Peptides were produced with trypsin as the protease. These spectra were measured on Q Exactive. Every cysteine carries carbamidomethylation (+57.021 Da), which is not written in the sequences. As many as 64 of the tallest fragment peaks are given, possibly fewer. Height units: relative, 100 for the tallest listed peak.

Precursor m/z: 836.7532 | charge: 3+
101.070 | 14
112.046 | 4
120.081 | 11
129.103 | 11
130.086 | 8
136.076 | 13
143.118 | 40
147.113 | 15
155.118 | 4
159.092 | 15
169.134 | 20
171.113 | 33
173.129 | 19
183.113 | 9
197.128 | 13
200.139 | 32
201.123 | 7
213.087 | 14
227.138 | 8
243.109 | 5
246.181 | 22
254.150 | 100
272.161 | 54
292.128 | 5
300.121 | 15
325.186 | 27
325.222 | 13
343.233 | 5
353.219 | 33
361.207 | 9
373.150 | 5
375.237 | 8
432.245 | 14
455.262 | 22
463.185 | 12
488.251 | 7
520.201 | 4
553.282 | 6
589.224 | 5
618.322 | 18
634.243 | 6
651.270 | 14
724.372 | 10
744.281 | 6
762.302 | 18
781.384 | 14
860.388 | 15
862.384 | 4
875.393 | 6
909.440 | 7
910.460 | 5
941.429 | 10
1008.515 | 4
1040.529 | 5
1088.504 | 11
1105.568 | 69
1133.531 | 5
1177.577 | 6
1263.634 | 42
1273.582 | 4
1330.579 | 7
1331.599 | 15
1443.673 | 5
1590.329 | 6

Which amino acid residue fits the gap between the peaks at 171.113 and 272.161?
Gap 101.048: threonine (T), residue mass 101.048.

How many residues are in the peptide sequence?
The peptide is 23 residues long.

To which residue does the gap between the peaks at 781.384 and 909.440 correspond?
With a residue mass of 128.059, glutamine (Q) matches the gap of 128.056.

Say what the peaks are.
y1 = 147.113, y2 = 246.181, y3 = 361.207, y4 = 432.245, y5 = 618.322, y6 = 781.384, y7 = 909.440, y8 = 1008.515, y9 = 1105.568, y9^2 = 553.282, y11 = 1263.634, b2 = 171.113, b3 = 272.161, y1-H2O = 129.103, y1-NH3 = 130.086, b3-H2O = 254.150, b4-H2O = 353.219, a2 = 143.118, int. VP-CO = 169.134, int. TV-CO = 173.129, int. TV-H2O = 183.113, int. VP = 197.128, int. TV = 201.123, int. PD = 213.087, int. NQ = 243.109, int. QY = 292.128, int. PDS = 300.121, int. PVQ = 325.186, int. WAD = 373.150, int. PDSY = 463.185, int. PVQY = 488.251, int. PDSYG = 520.201, int. PDSYGN = 634.243, imm Q = 101.070, imm Y = 136.076, imm W = 159.092

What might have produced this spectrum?
GITVPDSYGNQISAPVQYWADVK, near certain